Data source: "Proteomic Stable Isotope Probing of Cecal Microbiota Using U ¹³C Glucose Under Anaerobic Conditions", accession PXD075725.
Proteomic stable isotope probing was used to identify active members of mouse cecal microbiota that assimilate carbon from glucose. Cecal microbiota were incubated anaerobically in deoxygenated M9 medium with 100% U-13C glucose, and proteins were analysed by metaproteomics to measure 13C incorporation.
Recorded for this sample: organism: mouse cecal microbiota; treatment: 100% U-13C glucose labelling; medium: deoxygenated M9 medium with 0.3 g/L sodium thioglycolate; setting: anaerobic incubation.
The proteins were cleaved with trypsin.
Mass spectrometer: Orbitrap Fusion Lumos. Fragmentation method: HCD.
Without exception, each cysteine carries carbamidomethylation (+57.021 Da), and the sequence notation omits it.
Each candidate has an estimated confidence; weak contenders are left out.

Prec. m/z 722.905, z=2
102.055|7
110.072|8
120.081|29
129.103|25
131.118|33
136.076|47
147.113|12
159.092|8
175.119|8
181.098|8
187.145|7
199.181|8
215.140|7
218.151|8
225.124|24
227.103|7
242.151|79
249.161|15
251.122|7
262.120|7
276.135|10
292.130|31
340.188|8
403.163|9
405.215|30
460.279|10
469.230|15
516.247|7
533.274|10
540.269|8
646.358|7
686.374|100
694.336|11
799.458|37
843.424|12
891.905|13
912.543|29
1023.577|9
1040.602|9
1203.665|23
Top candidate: LQYQIIPELEAK
Assignment confidence: very strong, 99%
Alternatives: none
Intensity explained: 73%; Bonds covered: 8 of 11
Peak assignments:
102.055|7 "Imm-E"
110.072|8 "unknown"
120.081|29 "unknown"
129.103|25 "y1-H2O+"
131.118|33 "unknown"
136.076|47 "Imm-Y"
147.113|12 "y1+"
159.092|8 "unknown"
175.119|8 "unknown"
181.098|8 "unknown"
187.145|7 "unknown"
199.181|8 "unknown"
215.140|7 "unknown"
218.151|8 "y2+"
225.124|24 "b2-NH3+"
227.103|7 "internal PE"
242.151|79 "b2+"
249.161|15 "unknown"
251.122|7 "unknown"
262.120|7 "unknown"
276.135|10 "unknown"
292.130|31 "internal QY"
340.188|8 "internal IPE"
403.163|9 "unknown"
405.215|30 "b3+"
460.279|10 "y4+"
469.230|15 "internal PELE"
516.247|7 "b4-NH3+"
533.274|10 "b4+"
540.269|8 "internal PELEA"
646.358|7 "b5+"
686.374|100 "y6+"
694.336|11 "unknown"
799.458|37 "y7+"
843.424|12 "unknown"
891.905|13 "unknown"
912.543|29 "y8+"
1023.577|9 "y9-NH3+"
1040.602|9 "y9+"
1203.665|23 "y10+"